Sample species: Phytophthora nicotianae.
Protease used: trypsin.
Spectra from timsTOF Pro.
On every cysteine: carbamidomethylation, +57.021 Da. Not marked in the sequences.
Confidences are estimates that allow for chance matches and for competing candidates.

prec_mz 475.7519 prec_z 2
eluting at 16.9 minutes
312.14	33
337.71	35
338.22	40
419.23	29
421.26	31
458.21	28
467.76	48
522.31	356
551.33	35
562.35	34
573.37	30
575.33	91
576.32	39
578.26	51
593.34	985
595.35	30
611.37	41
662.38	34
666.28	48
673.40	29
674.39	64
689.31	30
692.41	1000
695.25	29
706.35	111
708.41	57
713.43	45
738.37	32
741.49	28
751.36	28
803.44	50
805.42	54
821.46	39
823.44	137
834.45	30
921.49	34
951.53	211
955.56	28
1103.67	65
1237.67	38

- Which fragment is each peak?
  [(337.71, "y6-H2O^2+"), (419.23, "int. VATF"), (421.26, "y3"), (522.31, "y4"), (575.33, "y5-H2O"), (576.32, "y5-NH3"), (593.34, "y5"), (692.41, "y6"), (803.44, "y7-H2O"), (821.46, "y7")]

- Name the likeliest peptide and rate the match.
  EEVATFVR [firm, 99%]

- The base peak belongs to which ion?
  m/z 692.41 corresponds to y6, i.e. the last 6 residues (VATFVR), charge 1+.

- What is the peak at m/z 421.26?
  m/z 421.26 corresponds to y3, i.e. the last 3 residues (FVR), charge 1+.